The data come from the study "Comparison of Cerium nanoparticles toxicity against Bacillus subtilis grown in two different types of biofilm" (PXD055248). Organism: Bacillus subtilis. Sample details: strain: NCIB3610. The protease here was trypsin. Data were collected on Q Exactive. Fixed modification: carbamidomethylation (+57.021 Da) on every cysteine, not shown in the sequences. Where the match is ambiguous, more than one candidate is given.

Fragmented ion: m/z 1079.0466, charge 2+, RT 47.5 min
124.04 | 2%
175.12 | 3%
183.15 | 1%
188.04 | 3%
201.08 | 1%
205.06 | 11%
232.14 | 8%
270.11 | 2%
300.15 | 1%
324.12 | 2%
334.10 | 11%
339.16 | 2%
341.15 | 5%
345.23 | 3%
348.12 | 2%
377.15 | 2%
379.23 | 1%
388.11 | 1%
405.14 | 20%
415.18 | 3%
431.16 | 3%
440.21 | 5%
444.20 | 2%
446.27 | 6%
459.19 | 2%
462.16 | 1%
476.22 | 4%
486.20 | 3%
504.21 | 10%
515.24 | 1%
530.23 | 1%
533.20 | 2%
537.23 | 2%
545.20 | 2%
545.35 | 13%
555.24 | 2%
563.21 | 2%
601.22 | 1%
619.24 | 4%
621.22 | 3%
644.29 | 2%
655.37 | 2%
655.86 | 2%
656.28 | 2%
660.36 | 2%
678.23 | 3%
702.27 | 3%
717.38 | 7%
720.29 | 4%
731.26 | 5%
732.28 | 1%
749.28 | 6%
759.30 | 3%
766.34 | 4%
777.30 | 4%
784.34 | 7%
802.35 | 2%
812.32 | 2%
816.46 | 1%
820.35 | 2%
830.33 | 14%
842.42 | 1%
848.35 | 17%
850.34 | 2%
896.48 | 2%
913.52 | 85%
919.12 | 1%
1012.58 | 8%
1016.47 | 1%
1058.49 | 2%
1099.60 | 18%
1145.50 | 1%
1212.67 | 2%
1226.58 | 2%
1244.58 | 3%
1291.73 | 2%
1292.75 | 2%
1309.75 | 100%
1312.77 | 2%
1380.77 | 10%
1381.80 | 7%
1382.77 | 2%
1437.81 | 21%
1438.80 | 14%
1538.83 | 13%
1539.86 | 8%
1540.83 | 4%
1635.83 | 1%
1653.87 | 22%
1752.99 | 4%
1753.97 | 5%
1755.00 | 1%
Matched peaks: 175.12 = y1, 232.14 = y2, 345.23 = y3, 446.27 = y4, 545.35 = y5, 660.36 = y6, 717.38 = y7, 816.46 = y8, 913.52 = y9, 1012.58 = y10, 1099.60 = y11, 1212.67 = y12, 1309.75 = y13, 655.37 = y13 2+, 1380.77 = y14, 1437.81 = y15, 1538.83 = y16, 1653.87 = y17, 205.06 = b2, 334.10 = b3, 405.14 = b4, 504.21 = b5, 619.24 = b6, 720.29 = b7, 777.30 = b8, 848.35 = b9, 1058.49 = b11, 1145.50 = b12, 1244.58 = b13, 896.48 = y9-NH3, 1291.73 = y13-H2O, 1292.75 = y13-NH3, 270.11 = b3-CH4SO, 440.21 = b5-CH4SO, 486.20 = b5-H2O, 555.24 = b6-CH4SO, 601.22 = b6-H2O, 702.27 = b7-H2O, 759.30 = b8-H2O, 830.33 = b9-H2O, 1226.58 = b13-H2O, 377.15 = a4, 820.35 = a9, 300.15 = int. EAV, 348.12 = int. M[+15.9949]EA, 415.18 = int. EAVD
Possible peptides:
- GM[+15.9949]EAVDTGAPISVPVGDVTLGR, confident, 99%
Mods: oxidation on M2
Elemental formula: C91H153N25O33S
Theoretical neutral mass: 2156.0783 Da
Precursor error: +0.1 ppm
Matched intensity: 77%
Bonds covered: 20 of 21
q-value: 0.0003
Protein match: ATP synthase subunit beta (atpD, P37809)
Location: 73-94
Organism: Bacillus subtilis
Neutral mass: 2156.079 Da
Stretches of unproven order: G1-M2